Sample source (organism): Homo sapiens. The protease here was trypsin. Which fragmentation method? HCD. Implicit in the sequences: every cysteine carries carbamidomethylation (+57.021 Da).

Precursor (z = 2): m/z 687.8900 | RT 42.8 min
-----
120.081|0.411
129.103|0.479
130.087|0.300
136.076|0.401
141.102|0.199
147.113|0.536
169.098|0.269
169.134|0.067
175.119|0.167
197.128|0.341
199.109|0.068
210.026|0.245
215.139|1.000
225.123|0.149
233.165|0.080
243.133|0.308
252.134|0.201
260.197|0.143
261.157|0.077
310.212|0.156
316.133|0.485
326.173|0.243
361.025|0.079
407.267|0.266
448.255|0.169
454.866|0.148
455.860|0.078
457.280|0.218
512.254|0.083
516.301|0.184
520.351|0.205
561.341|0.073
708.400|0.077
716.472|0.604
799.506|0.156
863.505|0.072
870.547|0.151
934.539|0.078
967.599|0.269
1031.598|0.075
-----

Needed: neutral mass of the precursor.
The value is 1373.765 Da, the product of (m/z − 1.00728) and 2.

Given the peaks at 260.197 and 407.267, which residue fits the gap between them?
The peaks are 147.070 apart, matching phenylalanine (F) with residue mass 147.068.

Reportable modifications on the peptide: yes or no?
Modified: yes (oxidation on M6).

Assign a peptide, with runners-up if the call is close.
ELTPAM(+15.99)PVIFIK
Confidence: secure
Lower-ranked matches: none close

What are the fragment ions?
{"120.08": "imm(F)", "129.10": "y_1-H2O", "130.09": "y_1-NH3", "141.10": "internal-PA-CO", "147.11": "y_1", "169.10": "internal-PA", "169.13": "internal-PV-CO", "197.13": "internal-PV", "199.11": "internal-TP", "215.14": "a_2", "225.12": "b_2-H2O", "243.13": "b_2", "260.20": "y_2", "310.21": "internal-PVI", "316.13": "internal-PAM(+15.99)", "326.17": "b_3-H2O", "407.27": "y_3", "457.28": "internal-PVIF", "512.25": "internal-PAM(+15.99)PV", "516.30": "y_9^2", "520.35": "y_4", "716.47": "y_6", "799.51": "y_7-CH4SO", "863.51": "y_7", "870.55": "y_8-CH4SO", "934.54": "y_8", "967.60": "y_9-CH4SO", "1031.60": "y_9"}

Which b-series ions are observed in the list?
b2.

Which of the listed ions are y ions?
y1, y2, y3, y4, y6, y7, y8 and y9.

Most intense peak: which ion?
It is a_2 at m/z 215.139: the first 2 residues (EL), charge 1+, minus CO.